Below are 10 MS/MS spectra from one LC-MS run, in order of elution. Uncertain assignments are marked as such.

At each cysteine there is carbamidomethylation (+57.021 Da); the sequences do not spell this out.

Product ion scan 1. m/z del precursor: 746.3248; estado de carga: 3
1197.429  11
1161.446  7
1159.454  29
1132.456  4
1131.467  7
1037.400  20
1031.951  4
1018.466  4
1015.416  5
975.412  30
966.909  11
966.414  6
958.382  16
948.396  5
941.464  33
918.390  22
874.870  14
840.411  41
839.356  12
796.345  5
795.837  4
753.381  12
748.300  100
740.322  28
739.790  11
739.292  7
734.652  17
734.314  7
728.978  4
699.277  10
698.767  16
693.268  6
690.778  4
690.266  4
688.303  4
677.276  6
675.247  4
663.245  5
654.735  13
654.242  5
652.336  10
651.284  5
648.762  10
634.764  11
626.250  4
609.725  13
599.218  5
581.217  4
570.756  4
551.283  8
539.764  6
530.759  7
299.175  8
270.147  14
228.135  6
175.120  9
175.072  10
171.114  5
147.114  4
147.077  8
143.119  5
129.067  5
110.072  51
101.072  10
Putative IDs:
  SSINSASSSDSNHTSTTTTSSR and a sodium ion in place of a proton (+21.982 Da), position not fixed by the fragments: 90%
Protein match: Mitochondrial 37S ribosomal protein MRP4 (CAALFM_C603730CA, A0A1D8PQ89)
Peak labels: 110.072 -> immonium H, 840.411 -> y8, 941.464 -> y9, 975.412 -> y19(2+), 1159.454 -> b12, 740.322 -> p-H2O(3+), 918.390 -> y18(2+), 958.382 -> b10, 874.870 -> y17(2+), 270.147 -> b3-H2O, 753.381 -> y7, 839.356 -> y16(2+), 966.909 -> y19-NH3(2+), 699.277 -> b14(2+), 652.336 -> y6, 648.762 -> b13(2+), 175.072 -> b2, 175.120 -> y1, 551.283 -> y5, 147.077 -> a2, 530.759 -> y10-H2O(2+), 1131.467 -> a12, 539.764 -> y10(2+), 228.135 -> int. IN, 966.414 -> y19-H2O(2+), 796.345 -> y15(2+) M+1, 795.837 -> y15(2+), 688.303 -> y20(3+), 1031.951 -> y20(2+), 690.778 -> b14-NH3(2+)

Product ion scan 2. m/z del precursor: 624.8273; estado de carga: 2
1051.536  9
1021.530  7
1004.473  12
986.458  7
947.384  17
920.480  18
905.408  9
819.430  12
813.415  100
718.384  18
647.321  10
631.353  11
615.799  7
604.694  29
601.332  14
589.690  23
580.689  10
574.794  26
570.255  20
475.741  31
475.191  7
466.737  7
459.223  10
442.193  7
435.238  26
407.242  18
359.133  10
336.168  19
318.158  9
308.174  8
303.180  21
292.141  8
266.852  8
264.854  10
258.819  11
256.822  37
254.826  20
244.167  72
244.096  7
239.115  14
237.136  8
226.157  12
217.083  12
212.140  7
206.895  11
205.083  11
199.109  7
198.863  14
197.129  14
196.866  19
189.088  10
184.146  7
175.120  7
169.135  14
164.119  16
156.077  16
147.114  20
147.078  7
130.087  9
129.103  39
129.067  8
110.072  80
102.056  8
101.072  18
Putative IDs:
  VPTHPDTQQPK as its M+1 isotope: 99%
Formula: C54H86N16O18
Theoretical neutral mass: 1246.6306 Da
Intensity explained: 57%
Backbone bonds with an ion: 7 of 10
Protein match: RRM domain-containing protein (CAALFM_C100160CA, Q5AB84)
Stretches of unproven order: P5-D6, T7-Q9
Peak labels: 813.415 -> y7, 110.072 -> immonium H, 244.167 -> y2, 129.103 -> y1-H2O, 475.741 -> y8(2+), 574.794 -> y10(2+), 435.238 -> b4, 570.255 -> int. PDTQQ, 147.114 -> y1, 336.168 -> int. PTH, 101.072 -> immonium Q, 407.242 -> a4, 197.129 -> b2, 601.332 -> y5, 239.115 -> int. TH, 169.135 -> a2, 1004.473 -> b9, 217.083 -> int. DT, 226.157 -> y2-H2O, 647.321 -> b6, 189.088 -> int. DT-CO, 318.158 -> int. PTH-H2O, 130.087 -> y1-NH3, 1051.536 -> y9, 466.737 -> y8-H2O(2+), 442.193 -> int. PDTQ, 199.109 -> int. PT

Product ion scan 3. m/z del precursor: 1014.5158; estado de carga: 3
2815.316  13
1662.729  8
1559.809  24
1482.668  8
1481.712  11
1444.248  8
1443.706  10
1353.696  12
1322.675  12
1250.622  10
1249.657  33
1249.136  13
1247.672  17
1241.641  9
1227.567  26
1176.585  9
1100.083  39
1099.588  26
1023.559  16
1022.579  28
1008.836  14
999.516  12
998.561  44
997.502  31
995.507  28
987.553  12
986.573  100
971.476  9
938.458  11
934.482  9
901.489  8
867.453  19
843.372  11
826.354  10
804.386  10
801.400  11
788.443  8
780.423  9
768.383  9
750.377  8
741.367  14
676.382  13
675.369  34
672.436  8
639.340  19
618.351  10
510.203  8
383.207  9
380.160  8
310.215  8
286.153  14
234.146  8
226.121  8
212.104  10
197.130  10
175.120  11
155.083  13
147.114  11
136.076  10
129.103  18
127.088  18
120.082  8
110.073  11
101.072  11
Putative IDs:
  GPNQFGNQPPHHGIPSQPQPHIGPISSSK as its M+1 isotope: 90%
Formula: C134H202N42O40
Theoretical neutral mass: 3039.5063 Da
Intensity explained: 40%
Backbone bonds with an ion: 12 of 28
Protein match: Erv29p (ERV29, Q5AMR7)
Stretches of unproven order: G1-P2, N3-Q4, G6-Q8, P9-I14, P15-Q17, P18-Q19, P20-H21, P24-S27
Peak labels: 1100.083 -> y21(2+) M+1, 675.369 -> y7, 1022.579 -> y10, 1099.588 -> y21(2+), 1559.809 -> y15, 639.340 -> int. PPHHGI, 127.088 -> a2, 129.103 -> y1-H2O, 1247.672 -> y12, 741.367 -> b14(2+), 1249.136 -> y24(2+), 155.083 -> b2, 1322.675 -> y25(2+), 110.073 -> immonium H, 147.114 -> y1, 843.372 -> b8, 101.072 -> immonium Q, 1481.712 -> b14, 1443.706 -> y27(2+), 826.354 -> b8-NH3, 618.351 -> y6, 780.423 -> y15(2+), 120.082 -> immonium F, 234.146 -> y2, 788.443 -> y8, 380.160 -> b4-NH3

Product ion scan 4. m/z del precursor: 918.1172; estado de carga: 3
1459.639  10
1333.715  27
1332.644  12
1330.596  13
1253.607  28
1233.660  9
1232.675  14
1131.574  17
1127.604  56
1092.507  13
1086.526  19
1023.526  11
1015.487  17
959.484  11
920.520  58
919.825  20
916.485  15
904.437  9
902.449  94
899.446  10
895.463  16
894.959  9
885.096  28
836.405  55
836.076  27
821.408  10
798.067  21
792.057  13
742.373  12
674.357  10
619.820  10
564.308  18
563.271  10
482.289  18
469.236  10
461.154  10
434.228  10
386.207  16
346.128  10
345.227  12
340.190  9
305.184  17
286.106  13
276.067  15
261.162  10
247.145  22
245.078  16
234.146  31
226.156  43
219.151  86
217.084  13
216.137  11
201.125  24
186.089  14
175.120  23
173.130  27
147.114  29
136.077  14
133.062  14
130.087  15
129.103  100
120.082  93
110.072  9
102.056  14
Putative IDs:
  VFN[Deamidated]ETDKEFLSNAEPKPIEEEASK: 85%
  VFNETDKEFLSNAEPKPIEEEASK as its M+1 isotope: 10%
A deamidated peptide is hard to tell from a heavier isotope of the unmodified one.
Formula: C121H186N28O45
Theoretical neutral mass: 2751.3127 Da
Error: +6.2 ppm
Intensity explained: 72%
Backbone bonds with an ion: 13 of 23
Protein match: ATP synthase subunit gamma (ATP3, A0A1D8PRY3)
Stretches of unproven order: N3-E4, T5-D6, F9-E14, P15-K16, P17-E19
Peak labels for the first candidate: 129.103 -> y1-H2O, 902.449 -> y8, 120.082 -> immonium F, 219.151 -> a2, 1127.604 -> y10, 836.405 -> y22(3+) M+1, 226.156 -> int. PK, 234.146 -> y2, 147.114 -> y1, 885.096 -> y23(3+), 1253.607 -> y22(2+), 173.130 -> int. LS-CO, 836.076 -> y22(3+), 201.125 -> int. LS, 247.145 -> b2, 1086.526 -> b19-H2O(2+), 564.308 -> y10(2+), 305.184 -> y3, 1131.574 -> y20(2+), 895.463 -> y16(2+) M+1, 386.207 -> int. LSNA, 245.078 -> int. N[Deamidated]E, 130.087 -> y1-NH3, 186.089 -> int. NA, 102.056 -> immonium E, 217.084 -> int. TD, 1023.526 -> y18(2+), 216.137 -> y2-H2O, 959.484 -> y17(2+), 434.228 -> y4, 346.128 -> int. N[Deamidated]ET, 261.162 -> int. FL, 469.236 -> int. PIEE, 563.271 -> y5, 461.154 -> int. N[Deamidated]ETD, 619.820 -> y11-H2O(2+), 340.190 -> int. PIE, 894.959 -> y16(2+)

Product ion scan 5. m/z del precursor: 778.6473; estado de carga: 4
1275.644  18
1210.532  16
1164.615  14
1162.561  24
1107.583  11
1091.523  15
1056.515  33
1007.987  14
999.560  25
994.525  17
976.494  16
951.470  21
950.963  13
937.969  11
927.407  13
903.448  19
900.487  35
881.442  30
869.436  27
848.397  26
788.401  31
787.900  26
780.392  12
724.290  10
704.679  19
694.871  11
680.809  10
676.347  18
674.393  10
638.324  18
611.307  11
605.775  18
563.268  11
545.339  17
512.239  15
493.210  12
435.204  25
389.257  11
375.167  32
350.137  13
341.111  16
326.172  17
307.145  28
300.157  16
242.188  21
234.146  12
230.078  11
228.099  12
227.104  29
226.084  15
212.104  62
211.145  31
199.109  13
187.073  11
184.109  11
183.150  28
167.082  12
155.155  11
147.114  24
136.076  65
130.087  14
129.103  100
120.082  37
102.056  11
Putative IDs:
  LKFPTSPEVPNYYGEILADKGDIQGACK as its M+1 isotope: 99%
Formula: C140H216N34O44S
Theoretical neutral mass: 3109.5430 Da
Intensity explained: 73%
Backbone bonds with an ion: 20 of 27
Protein match: Protein channel (TOM70, Q59LZ5)
Stretches of unproven order: L1-K2, P4-S6, P7-E8, G14-E15, G21-D22, G25-A26
Peak labels: 129.103 -> y1-H2O, 136.076 -> immonium Y, 212.104 -> int. PN, 120.082 -> immonium F, 900.487 -> b8, 1056.515 -> y19(2+), 375.167 -> int. PNY, 788.401 -> b14-H2O(2+), 227.104 -> int. PE, 307.145 -> y2, 869.436 -> y16(2+), 848.397 -> y8, 787.900 -> y15(2+), 999.560 -> b9, 435.204 -> y4, 147.114 -> y1, 1162.561 -> y11, 242.188 -> b2, 951.470 -> y17(2+) M+1, 704.679 -> y19(3+), 1275.644 -> y12, 638.324 -> y12(2+), 676.347 -> y6, 326.172 -> y9(3+), 300.157 -> int. GEI, 976.494 -> y9, 1091.523 -> y10, 512.239 -> int. PTSPE, 1007.987 -> y18(2+), 130.087 -> y1-NH3, 950.963 -> y17(2+), 199.109 -> int. PT, 350.137 -> int. YGE, 187.073 -> int. GE, 611.307 -> int. PTSPEV, 694.871 -> y13(2+), 184.109 -> int. PN-CO, 389.257 -> b3, 563.268 -> y5, 102.056 -> immonium E, 674.393 -> b6

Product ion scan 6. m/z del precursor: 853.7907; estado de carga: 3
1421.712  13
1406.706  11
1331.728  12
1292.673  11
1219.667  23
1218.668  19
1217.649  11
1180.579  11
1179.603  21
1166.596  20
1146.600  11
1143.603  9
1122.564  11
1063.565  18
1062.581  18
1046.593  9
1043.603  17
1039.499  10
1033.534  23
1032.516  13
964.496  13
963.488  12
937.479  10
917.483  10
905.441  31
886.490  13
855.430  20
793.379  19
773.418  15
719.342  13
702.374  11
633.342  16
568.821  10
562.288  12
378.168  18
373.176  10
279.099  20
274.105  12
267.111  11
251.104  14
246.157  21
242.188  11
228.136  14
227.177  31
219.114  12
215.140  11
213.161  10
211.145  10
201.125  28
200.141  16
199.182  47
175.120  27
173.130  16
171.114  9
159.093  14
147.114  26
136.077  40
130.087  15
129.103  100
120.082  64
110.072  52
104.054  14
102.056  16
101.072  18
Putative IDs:
  ILSTKDEVLHEIFDEAEAELKK as its M+2 isotope: 90%
Formula: C114H185N27O39
Theoretical neutral mass: 2556.3323 Da
Intensity explained: 40%
Backbone bonds with an ion: 9 of 21
Protein match: V-type proton ATPase subunit E (VMA4, O94072)
Stretches of unproven order: T4-V8, L9-H10, E15-K21
Peak labels: 129.103 -> y1-H2O, 120.082 -> immonium F, 110.072 -> immonium H, 199.182 -> a2, 227.177 -> b2, 147.114 -> y1, 1179.603 -> y10, 102.056 -> immonium E, 633.342 -> b11(2+), 130.087 -> y1-NH3, 886.490 -> b8, 1032.516 -> y9, 1421.712 -> y12, 1292.673 -> y11, 1122.564 -> y19(2+), 373.176 -> int. KDE, 568.821 -> b10(2+), 917.483 -> y8

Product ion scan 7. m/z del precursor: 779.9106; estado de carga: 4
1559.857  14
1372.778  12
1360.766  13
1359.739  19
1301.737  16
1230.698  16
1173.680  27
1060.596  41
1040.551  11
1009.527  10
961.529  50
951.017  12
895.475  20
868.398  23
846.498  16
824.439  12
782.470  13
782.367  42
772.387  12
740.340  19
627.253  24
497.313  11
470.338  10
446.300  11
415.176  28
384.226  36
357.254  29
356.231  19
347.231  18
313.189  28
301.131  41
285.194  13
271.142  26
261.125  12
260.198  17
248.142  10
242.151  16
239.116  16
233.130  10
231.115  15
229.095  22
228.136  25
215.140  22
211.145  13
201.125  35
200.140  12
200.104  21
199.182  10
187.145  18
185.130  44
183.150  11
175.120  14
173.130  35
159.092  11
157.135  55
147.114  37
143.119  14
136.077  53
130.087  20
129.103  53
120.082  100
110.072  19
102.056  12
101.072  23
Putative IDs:
  YHNPDIQFTVNNITVESESELSKLPLK as its M+1 isotope: 99%
Formula: C139H219N35O46
Theoretical neutral mass: 3114.5873 Da
Intensity explained: 39%
Backbone bonds with an ion: 13 of 26
Protein match: Mitochondrial 54S ribosomal protein MRP49 (CAALFM_C702120CA, Q5AH35)
Stretches of unproven order: Y1-H2, P4-D5, F8-V10, N11-I13, T14-V15, S17-K23
Peak labels: 120.082 -> immonium F, 136.077 -> immonium Y, 129.103 -> y1-H2O, 301.131 -> b2, 147.114 -> y1, 357.254 -> y3, 415.176 -> b3, 627.253 -> b5, 101.072 -> immonium Q, 868.398 -> b7, 130.087 -> y1-NH3, 740.340 -> b6, 110.072 -> immonium H, 1359.739 -> y12, 260.198 -> y2, 1230.698 -> y11, 1559.857 -> y14, 951.017 -> y17(2+), 102.056 -> immonium E, 470.338 -> y4

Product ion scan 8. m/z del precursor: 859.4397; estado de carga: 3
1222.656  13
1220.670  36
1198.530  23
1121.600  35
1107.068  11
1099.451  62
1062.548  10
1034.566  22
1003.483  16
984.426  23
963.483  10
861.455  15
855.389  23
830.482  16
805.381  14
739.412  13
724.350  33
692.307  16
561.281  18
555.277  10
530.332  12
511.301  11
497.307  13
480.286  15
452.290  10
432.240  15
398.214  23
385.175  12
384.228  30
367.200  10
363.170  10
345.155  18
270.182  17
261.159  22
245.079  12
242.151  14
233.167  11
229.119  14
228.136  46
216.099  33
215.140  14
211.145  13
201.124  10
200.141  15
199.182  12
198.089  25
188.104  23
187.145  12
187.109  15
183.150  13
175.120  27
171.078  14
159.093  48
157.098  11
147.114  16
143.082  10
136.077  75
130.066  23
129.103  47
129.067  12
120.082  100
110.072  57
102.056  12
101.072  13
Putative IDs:
  NTFPVDNHEIWVADVVDIIHNK as its M+1 isotope: 90%
Formula: C117H175N31O35
Theoretical neutral mass: 2574.2867 Da
Intensity explained: 38%
Backbone bonds with an ion: 8 of 21
Protein match: Flavin reductase like domain-containing protein (CAALFM_C200110WA, A0A1D8PG03)
Stretches of unproven order: N1-T2, P4-W11, V12-V16, D17-I18
Peak labels: 120.082 -> immonium F, 110.072 -> immonium H, 159.093 -> immonium W, 129.103 -> y1-H2O, 216.099 -> b2, 198.089 -> b2-H2O, 398.214 -> y3, 188.104 -> a2, 261.159 -> y2, 1034.566 -> y9-H2O, 345.155 -> b3-H2O, 147.114 -> y1, 692.307 -> int. PVDNHE, 1222.656 -> y11, 739.412 -> y6, 102.056 -> immonium E, 1107.068 -> y19(2+), 511.301 -> y4, 363.170 -> b3

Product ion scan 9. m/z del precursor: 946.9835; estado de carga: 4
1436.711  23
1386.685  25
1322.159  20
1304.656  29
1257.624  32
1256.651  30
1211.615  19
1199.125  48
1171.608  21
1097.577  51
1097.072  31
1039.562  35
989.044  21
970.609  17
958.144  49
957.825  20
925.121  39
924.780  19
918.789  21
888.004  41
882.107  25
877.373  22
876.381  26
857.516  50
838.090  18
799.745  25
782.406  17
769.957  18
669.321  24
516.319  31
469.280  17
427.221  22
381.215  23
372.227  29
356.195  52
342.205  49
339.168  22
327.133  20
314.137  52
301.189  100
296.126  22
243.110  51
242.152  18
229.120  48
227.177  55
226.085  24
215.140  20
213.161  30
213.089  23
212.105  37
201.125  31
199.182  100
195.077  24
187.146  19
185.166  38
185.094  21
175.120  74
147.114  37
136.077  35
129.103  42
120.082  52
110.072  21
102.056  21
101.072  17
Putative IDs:
  ETTLNQLLVEMDGFDTSDHVVVLAGTNRPDILDR as its M+1 isotope: 90%
Formula: C162H263N45O57S
Theoretical neutral mass: 3782.8785 Da
Intensity explained: 45%
Backbone bonds with an ion: 12 of 33
Protein match: M-AAA protease subunit (CAALFM_C200700WA, Q5AD10)
Stretches of unproven order: E1-L8, G13-F14, S17-D18, H19-V20, V21-D30, I31-D33
Peak labels: 175.120 -> y1, 356.195 -> y6-NH3(2+), 120.082 -> immonium F, 314.137 -> b3-H2O, 1097.577 -> y20(2+) M+1, 342.205 -> int. LVE, 1199.125 -> y22(2+), 888.004 -> y16(2+), 925.121 -> y25(3+) M+1, 1039.562 -> y19(2+), 516.319 -> y4, 1097.072 -> y20(2+), 1256.651 -> y23(2+), 799.745 -> y22(3+), 1386.685 -> y25(2+), 669.321 -> b6-H2O, 213.089 -> b2-H2O, 427.221 -> b4-H2O, 989.044 -> y18(2+), 110.072 -> immonium H, 102.056 -> a1, 957.825 -> y26(3+), 1322.159 -> y24(2+), 924.780 -> y25(3+), 769.957 -> y14(2+), 838.090 -> y23(3+), 242.152 -> int. LAG, 782.406 -> b7-H2O, 469.280 -> int. LNQL, 101.072 -> immonium Q

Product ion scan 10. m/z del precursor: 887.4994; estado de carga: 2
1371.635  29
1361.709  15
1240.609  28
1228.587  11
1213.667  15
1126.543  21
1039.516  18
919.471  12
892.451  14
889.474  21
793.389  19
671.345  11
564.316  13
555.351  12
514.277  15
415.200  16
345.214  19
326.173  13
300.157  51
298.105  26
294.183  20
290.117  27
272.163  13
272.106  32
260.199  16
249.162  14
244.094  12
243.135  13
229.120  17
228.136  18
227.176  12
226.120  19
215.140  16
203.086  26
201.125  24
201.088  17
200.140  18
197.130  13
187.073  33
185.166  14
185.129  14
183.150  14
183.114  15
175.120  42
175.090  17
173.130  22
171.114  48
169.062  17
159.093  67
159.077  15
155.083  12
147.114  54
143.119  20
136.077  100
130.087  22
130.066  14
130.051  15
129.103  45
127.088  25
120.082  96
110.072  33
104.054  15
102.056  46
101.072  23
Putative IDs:
  VAEFIDQAVNIAIELK as its M+1 isotope: 45%
Peak labels: 120.082 -> immonium F, 147.114 -> y1, 300.157 -> b3, 171.114 -> b2, 102.056 -> immonium E, 129.103 -> y1-H2O, 101.072 -> immonium Q, 130.087 -> y1-NH3, 143.119 -> a2, 260.199 -> y2, 272.163 -> a3, 555.351 -> y5-H2O

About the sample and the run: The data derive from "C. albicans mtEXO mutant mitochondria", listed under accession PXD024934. Organism: Candida albicans. Recorded for this sample: material: isolated mitochondria; extract: FASP trypsin digest. Enzyme: trypsin. Tandem mass spectra were obtained on LTQ Orbitrap Elite by means of HCD fragmentation.